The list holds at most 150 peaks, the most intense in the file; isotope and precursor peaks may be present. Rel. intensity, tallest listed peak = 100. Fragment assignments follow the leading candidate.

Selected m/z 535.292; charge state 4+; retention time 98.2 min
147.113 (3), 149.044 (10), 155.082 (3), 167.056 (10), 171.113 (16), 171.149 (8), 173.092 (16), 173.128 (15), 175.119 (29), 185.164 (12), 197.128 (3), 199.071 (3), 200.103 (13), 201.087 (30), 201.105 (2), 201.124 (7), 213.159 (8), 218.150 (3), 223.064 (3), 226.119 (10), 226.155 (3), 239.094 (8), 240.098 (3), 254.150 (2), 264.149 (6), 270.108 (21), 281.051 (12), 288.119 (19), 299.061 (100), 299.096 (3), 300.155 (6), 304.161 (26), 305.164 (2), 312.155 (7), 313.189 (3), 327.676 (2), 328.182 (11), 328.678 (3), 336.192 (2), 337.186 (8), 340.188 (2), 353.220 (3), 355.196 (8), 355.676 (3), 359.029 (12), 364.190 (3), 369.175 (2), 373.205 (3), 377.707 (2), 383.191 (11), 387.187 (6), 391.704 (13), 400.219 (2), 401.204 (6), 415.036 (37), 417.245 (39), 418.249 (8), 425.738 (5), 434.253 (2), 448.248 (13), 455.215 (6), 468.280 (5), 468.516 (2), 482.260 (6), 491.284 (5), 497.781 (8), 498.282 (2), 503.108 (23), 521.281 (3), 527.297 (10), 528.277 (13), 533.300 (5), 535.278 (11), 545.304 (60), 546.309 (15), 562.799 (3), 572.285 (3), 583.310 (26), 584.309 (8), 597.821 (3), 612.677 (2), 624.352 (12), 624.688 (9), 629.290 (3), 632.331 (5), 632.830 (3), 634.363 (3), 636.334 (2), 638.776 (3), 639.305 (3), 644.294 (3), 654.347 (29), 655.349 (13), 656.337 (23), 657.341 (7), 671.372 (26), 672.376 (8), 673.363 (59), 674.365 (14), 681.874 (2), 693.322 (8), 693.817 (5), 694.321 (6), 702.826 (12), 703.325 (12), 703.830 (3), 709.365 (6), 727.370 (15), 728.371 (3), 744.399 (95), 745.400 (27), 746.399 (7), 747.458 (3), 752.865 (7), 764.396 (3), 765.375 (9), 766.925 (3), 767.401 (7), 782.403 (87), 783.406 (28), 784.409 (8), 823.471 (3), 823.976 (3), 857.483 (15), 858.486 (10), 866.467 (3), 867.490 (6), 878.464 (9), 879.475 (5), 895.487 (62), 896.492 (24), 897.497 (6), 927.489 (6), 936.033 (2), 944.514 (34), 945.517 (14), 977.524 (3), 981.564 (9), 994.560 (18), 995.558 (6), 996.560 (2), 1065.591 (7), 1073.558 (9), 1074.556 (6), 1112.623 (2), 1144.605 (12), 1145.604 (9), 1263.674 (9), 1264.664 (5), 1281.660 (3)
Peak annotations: 175.119 [y_1 +R], 304.161 [y_2 +E], 417.245 [y_3 +L], 545.304 [y_4 +Q], 673.363 [y_5 +Q], 337.186 [y_5(2+)], 744.399 [y_6 +A], 857.483 [y_7 +I], 944.514 [y_8 +S], 1073.558 [y_9 +E], 226.155 [b_2 +KP], 355.196 [b_3 +E], 468.280 [b_4 +L], 583.310 [b_5 +D], 654.347 [b_6 +A], 327.676 [b_6(2+)], 782.403 [b_7 +Q], 391.704 [b_7(2+)], 895.487 [b_8 +L], 448.248 [b_8(2+)], 994.560 [b_9 +V], 497.781 [b_9(2+)], 1065.591 [b_10 +A], 533.300 [b_10(2+)], 597.821 [b_11(2+) +E], 1281.660 [b_12 +S], 400.219 [y_3-17], 527.297 [y_4-18], 528.277 [y_4-17], 264.149 [y_4-18(2+)], 656.337 [y_5-17], 328.182 [y_5-18(2+)], 727.370 [y_6-17], 364.190 [y_6-17(2+)], 927.489 [y_8-17], 636.334 [b_6-18], 764.396 [b_7-18], 765.375 [b_7-17], 383.191 [b_7-17(2+)], 878.464 [b_8-17], 977.524 [b_9-17], 632.331 [b_12-18(2+)], 867.490 [a_8], 171.113 [internal-VA], 173.092 [internal-AE-28], 173.128 [internal-SI-28], 185.164 [internal-LV-28], 200.103 [internal-AQ], 201.087 [internal-AE], 201.124 [internal-SI], 213.159 [internal-LV], 270.108 [internal-AES-18], 288.119 [internal-AES], 300.155 [internal-LDA], 313.189 [internal-AQL], 340.188 [internal-PEL], 387.187 [internal-VAES], 401.204 [internal-AESI], 455.215 [internal-PELD], 201.105 [internal-AQ 13C], 305.164 [y_2 13C], 418.249 [y_3 13C], 498.282 [b_9(2+) 13C], 546.309 [y_4 13C], 584.309 [b_5 13C], 632.830 [b_12-18(2+) 13C], 655.349 [b_6 13C], 657.341 [y_5-17 13C], 674.365 [y_5 13C], 728.371 [y_6-17 13C], 745.400 [y_6 13C], 746.399 [y_6 13C2], 783.406 [b_7 13C], 784.409 [b_7 13C2], 858.486 [y_7 13C], 879.475 [b_8-17 13C], 896.492 [b_8 13C], 897.497 [b_8 13C2], 945.517 [y_8 13C], 995.558 [b_9 13C], 996.560 [b_9 13C2], 1074.556 [y_9 13C]
Assignment: KPELDAQLVAESIAQQLER
How sure: confident, 99%
Modified residues: none; Intensity explained: 70%; Cleavages seen: 17 of 18; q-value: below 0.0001; Source protein: Small ribosomal subunit protein uS3 (rpsC, A1B033); Taxon: Paracoccus denitrificans; Neutral mass: 2137.139 Da; Residues whose order the peaks leave open: K1-P2

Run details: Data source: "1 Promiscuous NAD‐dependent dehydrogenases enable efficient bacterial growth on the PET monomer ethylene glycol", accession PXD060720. This one is from Paracoccus denitrificans SD1. Sample details: material: cells. The digest was prepared with trypsin. Precursors were fragmented using HCD; instrument: Orbitrap Exploris 480.